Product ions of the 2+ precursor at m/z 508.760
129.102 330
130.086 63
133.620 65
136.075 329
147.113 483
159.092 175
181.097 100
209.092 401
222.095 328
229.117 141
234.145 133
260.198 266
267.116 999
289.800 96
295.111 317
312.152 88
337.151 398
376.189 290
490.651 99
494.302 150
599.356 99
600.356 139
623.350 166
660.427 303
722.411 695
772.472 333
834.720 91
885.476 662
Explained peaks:
147.113  y1 +K
234.145  y2 +S
494.302  y4 +FI
623.350  y5 +E
722.411  y6 +V
885.476  y7 +Y
295.111  b2 +MY
129.102  y1-H2O
130.086  y1-NH3
267.116  a2
229.117  int. VE
376.189  int. VEF
136.075  imm(Y)
Matches: {"MYVEFISK": "99%"}
Mods: none; Calculated monoisotopic mass: 1015.5049 Da; Organism: Trichoplusia ni; Order not shown by the fragments: F5-I6

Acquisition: The study's record names Spodoptera frugiperda and Trichoplusia ni. The proteins were cleaved with trypsin. Processing: isotope clusters collapsed and converted to charge 1; other peaks left as measured.